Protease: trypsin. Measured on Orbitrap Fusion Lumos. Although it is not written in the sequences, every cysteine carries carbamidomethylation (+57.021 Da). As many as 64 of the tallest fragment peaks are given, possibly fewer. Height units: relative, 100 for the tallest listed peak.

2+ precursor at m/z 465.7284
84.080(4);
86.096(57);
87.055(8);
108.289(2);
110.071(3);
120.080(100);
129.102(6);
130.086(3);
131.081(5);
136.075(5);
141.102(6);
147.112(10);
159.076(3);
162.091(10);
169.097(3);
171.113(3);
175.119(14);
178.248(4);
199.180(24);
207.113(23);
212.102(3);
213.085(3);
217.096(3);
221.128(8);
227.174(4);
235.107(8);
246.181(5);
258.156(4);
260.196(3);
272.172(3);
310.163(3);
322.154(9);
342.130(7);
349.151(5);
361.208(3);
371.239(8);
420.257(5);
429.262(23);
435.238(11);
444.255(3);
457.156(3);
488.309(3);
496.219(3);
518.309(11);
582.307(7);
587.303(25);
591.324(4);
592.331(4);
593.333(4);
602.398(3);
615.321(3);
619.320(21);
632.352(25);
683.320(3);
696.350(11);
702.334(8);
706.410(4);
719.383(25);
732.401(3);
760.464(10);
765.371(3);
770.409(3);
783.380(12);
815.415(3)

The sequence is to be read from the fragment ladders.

Precursor m/z = 465.7284, charge = 2+, neutral mass = 929.442 Da.

y ladder, read from the C-terminal end, beginning with water plus a proton (19.018):
y1 175.119: +156.101 = R
y2 322.154: +147.035 = M(+15.99)
y3 435.238: +113.084 = L/I
y4 582.307: +147.069 = F
y5 696.350: +114.043 = N
y6 783.380: +87.030 = S
From the last y ion to the intact peptide (MH+): 147.07 = F

b ladder from the N-terminus, baseline proton = 1.007:
b2 235.107: +234.100 = a mass that would fit A + Y, or F + S, or H + P
b3 349.151: +114.044 = N
b4 496.219: +147.068 = F
Delta (MH+ - H2O - last b): 416.22 = an unread stretch

It matches FSNFIM[Oxidation]R, which is 929.443 Da by calculation. The masses do not tell L from I, so that choice is not read from the ladders.

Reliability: confident
Peak assignments: 86.10 -> Imm-L/I; 87.06 -> Imm-N; 120.08 -> Imm-F; 175.12 -> y1; 207.11 -> a2; 217.10 -> b2-H2O; 235.11 -> b2; 258.16 -> y2-CH4SO; 322.15 -> y2; 349.15 -> b3; 371.24 -> y3-CH4SO; 435.24 -> y3; 496.22 -> b4; 518.31 -> y4-CH4SO; 582.31 -> y4; 632.35 -> y5-CH4SO; 696.35 -> y5; 719.38 -> y6-CH4SO; 765.37 -> y6-H2O; 783.38 -> y6
Probably co-isolated: LLDPEDVK/2 at m/z 464.75, with 147.11 -> y1; 227.17 -> b2; 246.18 -> y2; 361.21 -> y3; 587.30 -> y5; 683.32 -> b6; 702.33 -> y6; 815.42 -> y7